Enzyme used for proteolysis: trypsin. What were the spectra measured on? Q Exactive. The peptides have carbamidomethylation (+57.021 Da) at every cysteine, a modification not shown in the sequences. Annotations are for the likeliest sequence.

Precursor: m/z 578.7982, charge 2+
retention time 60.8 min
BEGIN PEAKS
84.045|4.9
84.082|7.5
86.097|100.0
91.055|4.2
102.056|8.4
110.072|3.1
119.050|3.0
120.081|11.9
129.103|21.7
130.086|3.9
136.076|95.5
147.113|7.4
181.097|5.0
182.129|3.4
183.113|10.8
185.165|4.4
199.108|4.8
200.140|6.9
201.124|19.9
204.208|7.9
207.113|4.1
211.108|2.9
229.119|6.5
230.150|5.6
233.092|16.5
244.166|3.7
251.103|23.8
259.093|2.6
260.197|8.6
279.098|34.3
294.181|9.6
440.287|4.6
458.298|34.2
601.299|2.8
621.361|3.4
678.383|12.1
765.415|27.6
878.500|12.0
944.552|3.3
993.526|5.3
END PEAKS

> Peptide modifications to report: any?
Negative.

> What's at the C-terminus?
Lysine [K].

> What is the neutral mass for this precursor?
1155.582 Da, the result of (m/z minus 1.00728) times 2.

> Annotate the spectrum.
84.082,imm. K-NH3
86.097,imm. L/I
129.103,y_1-H2O
130.086,y_1-NH3
136.076,imm. Y
147.113,y_1
181.097,internal PT-H2O
183.113,internal IS-H2O
199.108,internal PT
201.124,internal IS
229.119,internal DI
251.103,a_2
260.197,y_2
279.098,b_2
440.287,y_4-H2O
458.298,y_4
621.361,y_5
678.383,y_6
765.415,y_7
878.500,y_8
993.526,y_9

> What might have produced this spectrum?
YDISGYPTLK
Estimated confidence: almost certain, 99%
Also possible: n/a